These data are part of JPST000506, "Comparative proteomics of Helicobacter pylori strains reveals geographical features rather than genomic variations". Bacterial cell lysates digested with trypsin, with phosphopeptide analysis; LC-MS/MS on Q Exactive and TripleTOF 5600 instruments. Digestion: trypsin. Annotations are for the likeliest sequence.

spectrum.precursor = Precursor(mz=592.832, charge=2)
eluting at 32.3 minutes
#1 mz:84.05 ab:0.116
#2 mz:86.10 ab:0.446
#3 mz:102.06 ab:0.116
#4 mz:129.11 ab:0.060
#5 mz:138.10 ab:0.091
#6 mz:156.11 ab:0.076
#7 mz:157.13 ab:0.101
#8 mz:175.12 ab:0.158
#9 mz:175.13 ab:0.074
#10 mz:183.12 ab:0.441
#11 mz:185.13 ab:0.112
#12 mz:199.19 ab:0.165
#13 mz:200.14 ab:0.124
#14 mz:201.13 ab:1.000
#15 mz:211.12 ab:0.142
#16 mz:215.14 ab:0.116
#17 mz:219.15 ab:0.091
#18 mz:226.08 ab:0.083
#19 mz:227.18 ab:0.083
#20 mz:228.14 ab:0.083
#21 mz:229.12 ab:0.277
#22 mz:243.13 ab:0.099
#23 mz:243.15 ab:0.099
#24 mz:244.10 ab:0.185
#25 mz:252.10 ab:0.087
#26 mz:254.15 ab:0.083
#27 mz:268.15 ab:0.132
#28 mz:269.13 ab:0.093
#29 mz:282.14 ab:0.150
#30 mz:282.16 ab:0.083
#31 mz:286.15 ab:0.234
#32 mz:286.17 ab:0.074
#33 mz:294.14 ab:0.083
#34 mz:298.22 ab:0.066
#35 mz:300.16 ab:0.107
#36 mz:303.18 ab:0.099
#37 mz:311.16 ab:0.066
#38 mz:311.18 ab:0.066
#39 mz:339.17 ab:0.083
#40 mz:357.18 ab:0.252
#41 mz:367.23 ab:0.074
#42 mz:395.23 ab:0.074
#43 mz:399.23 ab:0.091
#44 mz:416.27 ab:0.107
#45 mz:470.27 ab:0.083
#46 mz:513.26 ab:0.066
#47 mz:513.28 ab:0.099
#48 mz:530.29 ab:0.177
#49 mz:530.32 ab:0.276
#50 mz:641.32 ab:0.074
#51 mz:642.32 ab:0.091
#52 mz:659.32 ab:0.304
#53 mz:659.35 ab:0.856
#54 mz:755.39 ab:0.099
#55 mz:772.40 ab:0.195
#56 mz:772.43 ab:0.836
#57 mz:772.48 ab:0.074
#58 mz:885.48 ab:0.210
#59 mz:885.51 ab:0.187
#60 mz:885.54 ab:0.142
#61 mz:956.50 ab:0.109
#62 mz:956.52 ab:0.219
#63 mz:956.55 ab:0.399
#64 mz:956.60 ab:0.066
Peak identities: y1+ at 175.12 | y2+ at 303.18 | y3+ at 416.27 | y4+ at 530.32 | y5+ at 659.35 | y6+ at 772.43 | y7+ at 885.51 | y8+ at 956.55 | b2+ at 229.12 | b3+ at 300.16 | y2-NH3+ at 286.15 | y3-NH3+ at 399.23 | y4-NH3+ at 513.28 | y5-H2O+ at 641.32 | y5-NH3+ at 642.32 | y6-NH3+ at 755.39 | y8-NH3++ at 470.27 | b2-H2O+ at 211.12 | b3-H2O+ at 282.14 | b4-H2O+ at 395.23 | a2+ at 201.13 | internal AL-CO at 157.13 | internal AL at 185.13 | internal NI-CO at 200.14 | internal IE-CO at 215.14 | internal EN-H2O at 226.08 | internal NI at 228.14 | internal IE at 243.13 | internal EN at 244.10 | internal IEN-H2O at 339.17 | internal IEN at 357.18
Proposed sequence: EVALIENIQR 99%
Mods: none; Theoretical neutral mass: 1183.6561 Da; Backbone bonds with an ion: 8 of 9; Protein match: Probable chromosome-partitioning protein ParB (parB, O25758); Residues: 116-125; Organism: Helicobacter pylori